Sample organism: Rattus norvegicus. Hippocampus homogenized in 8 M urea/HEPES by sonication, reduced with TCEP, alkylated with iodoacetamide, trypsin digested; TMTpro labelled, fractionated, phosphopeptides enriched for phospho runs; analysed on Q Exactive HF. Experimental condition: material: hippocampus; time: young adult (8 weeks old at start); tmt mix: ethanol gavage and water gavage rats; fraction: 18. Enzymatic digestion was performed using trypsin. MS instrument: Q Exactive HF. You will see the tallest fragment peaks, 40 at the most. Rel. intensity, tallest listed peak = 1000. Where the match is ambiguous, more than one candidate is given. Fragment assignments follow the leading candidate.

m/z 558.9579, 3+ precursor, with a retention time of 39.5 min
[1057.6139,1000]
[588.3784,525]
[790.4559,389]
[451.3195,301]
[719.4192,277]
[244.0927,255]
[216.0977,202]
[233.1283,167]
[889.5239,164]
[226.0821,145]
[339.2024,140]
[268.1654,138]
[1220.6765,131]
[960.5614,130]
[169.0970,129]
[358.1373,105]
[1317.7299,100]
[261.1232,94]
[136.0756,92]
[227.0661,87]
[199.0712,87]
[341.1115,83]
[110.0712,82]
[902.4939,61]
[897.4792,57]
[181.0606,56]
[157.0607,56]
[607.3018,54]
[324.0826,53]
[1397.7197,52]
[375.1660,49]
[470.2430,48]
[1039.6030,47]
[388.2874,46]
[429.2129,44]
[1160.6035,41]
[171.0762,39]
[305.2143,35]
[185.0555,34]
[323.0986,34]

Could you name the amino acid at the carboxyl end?
Lysine (K)

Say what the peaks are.
451.3195 -> y1; 588.3784 -> y2; 719.4192 -> y3; 790.4559 -> y4; 889.5239 -> y5; 960.5614 -> y6; 1057.6139 -> y7; 1220.6765 -> y8; 1317.7299 -> y9; 244.0927 -> b2; 358.1373 -> b3; 226.0821 -> b2-18; 227.0661 -> b2-17; 341.1115 -> b3-17; 216.0977 -> a2; 169.0970 -> int. PA; 233.1283 -> int. PY-28; 261.1232 -> int. PY; 268.1654 -> int. PAV; 339.2024 -> int. PAVA; 375.1660 -> int. NPY; 429.2129 -> int. PYPA; 470.2430 -> int. PAVAM; 607.3018 -> int. PAVAMH; 110.0712 -> H immonium; 136.0756 -> Y immonium; 305.2143 -> whole tag

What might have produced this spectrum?
NENPYPAVAMHK(tmtpro)
Confidence in the match: 0.99

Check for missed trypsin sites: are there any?
None present.

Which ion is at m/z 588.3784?
For m/z 588.3784, the assignment is y2: the last 2 residues (HK), charge 1+.